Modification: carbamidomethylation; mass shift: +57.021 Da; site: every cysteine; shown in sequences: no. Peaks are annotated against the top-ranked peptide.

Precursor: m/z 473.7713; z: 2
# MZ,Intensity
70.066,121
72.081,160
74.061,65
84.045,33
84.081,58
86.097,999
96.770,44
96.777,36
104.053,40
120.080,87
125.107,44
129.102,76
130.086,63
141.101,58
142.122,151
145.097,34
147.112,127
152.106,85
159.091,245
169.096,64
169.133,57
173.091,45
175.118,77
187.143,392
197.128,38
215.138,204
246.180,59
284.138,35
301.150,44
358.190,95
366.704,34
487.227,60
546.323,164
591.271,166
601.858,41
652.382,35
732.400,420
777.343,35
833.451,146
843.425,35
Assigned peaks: 147.11 [y1], 246.18 [y2], 546.32 [y5], 732.40 [y6], 366.70 [y6 2+], 833.45 [y7], 215.14 [b2], 129.10 [y1-H2O], 130.09 [y1-NH3], 358.19 [y6-NH3 2+], 197.13 [b2-H2O], 187.14 [a2], 301.15 [internal-SNV], 487.23 [internal-WSNV], 72.08 [Imm-V], 74.06 [Imm-T], 84.08 [Imm-K-NH3], 86.10 [Imm-L/I], 159.09 [Imm-W]
Possible peptides:
- LTWSNVVK (confidence 99%)
PTMs: none
Chemical formula: C44H71N11O12
Share of listed intensity explained: 72%
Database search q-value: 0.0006

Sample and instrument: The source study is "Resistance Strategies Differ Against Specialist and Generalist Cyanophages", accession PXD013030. Proteins were subjected to digestion with trypsin. The instrument was Q Exactive, and the fragmentation method was HCD.